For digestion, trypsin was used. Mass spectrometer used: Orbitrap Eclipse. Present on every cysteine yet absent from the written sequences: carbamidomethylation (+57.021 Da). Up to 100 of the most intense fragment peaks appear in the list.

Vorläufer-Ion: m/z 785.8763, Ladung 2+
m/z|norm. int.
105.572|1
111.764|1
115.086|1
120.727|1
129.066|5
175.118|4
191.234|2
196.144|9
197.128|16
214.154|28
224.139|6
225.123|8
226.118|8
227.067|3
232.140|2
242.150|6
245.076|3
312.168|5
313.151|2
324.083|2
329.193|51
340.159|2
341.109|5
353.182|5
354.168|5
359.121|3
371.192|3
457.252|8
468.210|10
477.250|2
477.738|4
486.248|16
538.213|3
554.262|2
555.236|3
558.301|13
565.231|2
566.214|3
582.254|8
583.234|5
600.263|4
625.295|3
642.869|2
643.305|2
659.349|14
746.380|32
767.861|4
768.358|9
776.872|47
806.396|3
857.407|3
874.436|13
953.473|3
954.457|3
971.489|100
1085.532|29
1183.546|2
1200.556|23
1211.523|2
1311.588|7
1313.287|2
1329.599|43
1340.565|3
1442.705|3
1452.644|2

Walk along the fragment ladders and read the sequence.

For the precursor at m/z 785.8763 in charge state 2+, the neutral mass is 1569.738 Da.

y ladder from the C-terminus, baseline water + proton = 19.018:
y1 175.118: +156.100 = R
y2 232.140: +57.022 = G
y3 329.193: +97.053 = P
y4 457.252: +128.059 = Q
y5 558.301: +101.049 = T
y6 659.349: +101.048 = T
y7 746.380: +87.031 = S
y8 874.436: +128.056 = Q
y9 971.489: +97.053 = P
y10 1085.532: +114.043 = N
y11 1200.556: +115.024 = D
y12 1329.599: +129.043 = E
Difference between MH+ and the last y ion: 241.15 = a gap (could be L/I + Q, in either order)

b ladder (N-terminus first), start = proton (1.007):
b2 242.150: +241.143 = a gap (could be L/I + Q, in either order)
b3 371.192: +129.042 = E
b5 600.263: +229.071 = a gap (could be D + N, in either order)

Putting the steps together: (241.143 Da)EDNPQSTTQPGR. This is not a full sequence.

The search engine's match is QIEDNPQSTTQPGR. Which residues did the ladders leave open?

241.143 = QI (calculated 241.143)
Total: 1569.738 Da calculated, 1569.738 Da from the precursor.

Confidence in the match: almost certain
Fragment matches:
m/z 175.118: y1
m/z 232.140: y2
m/z 329.193: y3
m/z 457.252: y4
m/z 558.301: y5
m/z 659.349: y6
m/z 746.380: y7
m/z 874.436: y8
m/z 971.489: y9
m/z 486.248: y9^2+
m/z 1085.532: y10
m/z 1200.556: y11
m/z 1329.599: y12
m/z 242.150: b2
m/z 371.192: b3
m/z 600.263: b5
m/z 312.168: y3-NH3
m/z 857.407: y8-NH3
m/z 953.473: y9-H2O
m/z 954.457: y9-NH3
m/z 477.738: y9-NH3^2+
m/z 1311.588: y12-H2O
m/z 224.139: b2-H2O
m/z 225.123: b2-NH3
m/z 353.182: b3-H2O
m/z 354.168: b3-NH3
m/z 468.210: b4-H2O
m/z 582.254: b5-H2O
m/z 583.234: b5-NH3
m/z 214.154: a2
m/z 776.872: precursor-H2O^2+
m/z 226.118: internal-PQ
m/z 227.067: internal-ED-H2O
m/z 245.076: internal-ED
m/z 313.151: internal-PQS
m/z 340.159: internal-NPQ
m/z 341.109: internal-EDN-H2O
m/z 359.121: internal-EDN
m/z 643.305: internal-PQSTTQ